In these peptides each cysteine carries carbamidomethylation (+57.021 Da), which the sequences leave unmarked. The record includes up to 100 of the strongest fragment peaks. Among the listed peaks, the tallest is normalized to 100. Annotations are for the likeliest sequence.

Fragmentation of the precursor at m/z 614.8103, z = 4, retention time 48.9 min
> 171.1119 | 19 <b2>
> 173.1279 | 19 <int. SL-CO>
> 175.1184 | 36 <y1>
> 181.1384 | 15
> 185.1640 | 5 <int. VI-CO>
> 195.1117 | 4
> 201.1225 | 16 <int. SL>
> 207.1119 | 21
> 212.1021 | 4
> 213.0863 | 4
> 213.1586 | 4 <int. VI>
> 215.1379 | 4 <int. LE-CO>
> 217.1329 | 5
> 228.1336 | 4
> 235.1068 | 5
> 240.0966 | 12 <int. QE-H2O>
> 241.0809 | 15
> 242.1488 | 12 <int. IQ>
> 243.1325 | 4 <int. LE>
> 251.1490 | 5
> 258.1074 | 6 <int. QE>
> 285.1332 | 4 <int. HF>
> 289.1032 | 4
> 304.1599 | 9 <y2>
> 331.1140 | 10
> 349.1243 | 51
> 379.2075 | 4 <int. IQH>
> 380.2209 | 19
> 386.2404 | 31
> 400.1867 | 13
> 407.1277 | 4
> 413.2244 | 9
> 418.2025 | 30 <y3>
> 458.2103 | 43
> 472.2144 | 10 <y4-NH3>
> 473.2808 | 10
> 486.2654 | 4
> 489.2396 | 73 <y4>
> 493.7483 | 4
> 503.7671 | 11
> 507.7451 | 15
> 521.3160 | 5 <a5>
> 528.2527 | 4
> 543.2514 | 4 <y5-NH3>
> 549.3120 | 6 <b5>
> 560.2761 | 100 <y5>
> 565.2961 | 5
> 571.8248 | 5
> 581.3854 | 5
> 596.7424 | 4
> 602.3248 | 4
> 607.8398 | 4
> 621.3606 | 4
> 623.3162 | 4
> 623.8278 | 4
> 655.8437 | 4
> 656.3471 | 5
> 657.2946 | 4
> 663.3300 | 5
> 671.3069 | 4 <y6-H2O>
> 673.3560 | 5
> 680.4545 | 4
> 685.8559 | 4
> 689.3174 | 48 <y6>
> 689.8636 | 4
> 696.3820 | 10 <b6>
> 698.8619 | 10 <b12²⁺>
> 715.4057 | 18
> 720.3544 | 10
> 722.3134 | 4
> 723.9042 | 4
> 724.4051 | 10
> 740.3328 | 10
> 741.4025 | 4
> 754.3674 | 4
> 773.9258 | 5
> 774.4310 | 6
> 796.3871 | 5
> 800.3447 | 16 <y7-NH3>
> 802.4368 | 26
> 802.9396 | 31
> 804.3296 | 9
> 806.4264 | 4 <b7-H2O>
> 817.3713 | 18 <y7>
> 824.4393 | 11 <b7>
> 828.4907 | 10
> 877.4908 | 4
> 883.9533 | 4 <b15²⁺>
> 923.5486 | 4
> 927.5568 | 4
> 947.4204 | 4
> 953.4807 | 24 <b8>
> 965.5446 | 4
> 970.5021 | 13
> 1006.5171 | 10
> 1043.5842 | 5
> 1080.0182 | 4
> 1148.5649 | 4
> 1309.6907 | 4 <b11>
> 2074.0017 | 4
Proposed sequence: AVIQHFQEKVESLEQEAANER selected as M+1
Match probability: 0.90
Other contenders: none in contention
Formula: C105H167N31O37; Intensity explained: 47%; Bond coverage: 14 of 20; Measured neutral mass: 2455.212 Da (M+1 peak)

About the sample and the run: Material from Homo sapiens was analysed. Sample details: strain: MDA-MB-231; material: conditioned medium (secretome); method: SILAC, Q Exactive. Peptides were generated by digestion with trypsin. Ion dissociation was performed by HCD.